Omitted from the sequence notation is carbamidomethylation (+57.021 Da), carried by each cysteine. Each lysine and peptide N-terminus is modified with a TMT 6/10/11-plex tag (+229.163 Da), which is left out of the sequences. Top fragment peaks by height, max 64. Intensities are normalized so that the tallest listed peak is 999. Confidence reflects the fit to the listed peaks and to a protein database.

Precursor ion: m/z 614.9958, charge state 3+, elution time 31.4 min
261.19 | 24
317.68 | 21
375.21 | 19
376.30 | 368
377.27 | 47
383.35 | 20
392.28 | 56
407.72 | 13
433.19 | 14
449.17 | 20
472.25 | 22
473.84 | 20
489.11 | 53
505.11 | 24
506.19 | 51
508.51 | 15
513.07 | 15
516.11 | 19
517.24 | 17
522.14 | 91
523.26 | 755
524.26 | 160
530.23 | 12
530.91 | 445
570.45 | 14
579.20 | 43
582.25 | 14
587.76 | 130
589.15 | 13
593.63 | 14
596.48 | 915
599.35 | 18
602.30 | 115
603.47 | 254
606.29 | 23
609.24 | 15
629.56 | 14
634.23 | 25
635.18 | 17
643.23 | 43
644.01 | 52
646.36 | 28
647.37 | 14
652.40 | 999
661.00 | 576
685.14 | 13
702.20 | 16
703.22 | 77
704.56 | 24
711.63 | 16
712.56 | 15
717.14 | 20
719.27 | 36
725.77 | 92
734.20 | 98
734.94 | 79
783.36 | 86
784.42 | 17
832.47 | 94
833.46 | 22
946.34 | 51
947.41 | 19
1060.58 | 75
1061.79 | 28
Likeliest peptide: TGTLTENNMEFK, probability 99%
Mass error: +3.1 ppm
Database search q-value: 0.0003
Species: Homo sapiens
Residues whose order the peaks leave open: T1-T3
Ions assigned: y1+ (376.30) | y1+ iso1 (377.27) | y4++ (392.28) | b7++ (473.84) | b3+ (489.11) | b8-H2O++ or b8-NH3++ (522.14) | y2+ (523.26) | y2+ iso1 (524.26) | b8++ (530.91) | b9-H2O++ or b9-NH3++ (587.76) | b9++ (596.48) | b4+ (602.30) | y3-H2O+ (634.23) | y3+ (652.40) | b10++ (661.00) | b5+ (703.22) | b11-H2O++ or b11-NH3++ (725.77) | b11++ (734.20) | y4+ (783.36) | y4+ iso1 (784.42) | b6+ (832.47) | b6+ iso1 (833.46) | b7+ (946.34) | b7+ iso1 (947.41) | b8+ (1060.58)

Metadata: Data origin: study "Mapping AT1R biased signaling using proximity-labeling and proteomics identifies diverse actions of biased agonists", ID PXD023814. The sample material stems from Homo sapiens. The peptides come from proteins digested with trypsin. MS2 fragmentation method: CID. MS2 resolution: low (0.5 m/z tolerance).